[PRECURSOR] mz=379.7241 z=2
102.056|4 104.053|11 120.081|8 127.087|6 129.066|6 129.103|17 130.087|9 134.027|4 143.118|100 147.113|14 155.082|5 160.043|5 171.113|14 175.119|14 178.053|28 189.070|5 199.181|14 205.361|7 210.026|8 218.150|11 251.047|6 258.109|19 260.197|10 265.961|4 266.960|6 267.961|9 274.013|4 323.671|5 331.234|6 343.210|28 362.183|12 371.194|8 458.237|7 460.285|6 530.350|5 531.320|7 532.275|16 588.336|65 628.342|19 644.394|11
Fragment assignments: y1 at 147.113, y2 at 218.150, y3 at 331.234, y5 at 531.320, y6 at 588.336, b2 at 171.113, y1-H2O at 129.103, y1-NH3 at 130.087, a2 at 143.118, GA internal at 129.066, GAE internal at 258.109, LGAE internal at 371.194, E immonium at 102.056
Best match: GLGAEIAK
Probability correct: 99%
Alternatives: none close
Chemical formula: C33H59N9O11; Error: +0.3 ppm; Bonds covered: 5 of 7; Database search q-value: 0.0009

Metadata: This sample is of Homo sapiens origin. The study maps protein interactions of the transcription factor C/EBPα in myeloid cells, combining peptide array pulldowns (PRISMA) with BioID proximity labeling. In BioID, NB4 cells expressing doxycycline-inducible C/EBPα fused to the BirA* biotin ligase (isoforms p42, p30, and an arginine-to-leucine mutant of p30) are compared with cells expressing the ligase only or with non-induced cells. Experimental condition: strain: NB4; material: cells; extract: neutravidin pulldown of biotinylated proteins; method: BioID, label-free DDA, Q Exactive HF-X. The digesting enzyme was trypsin. Fragmentation was done with HCD.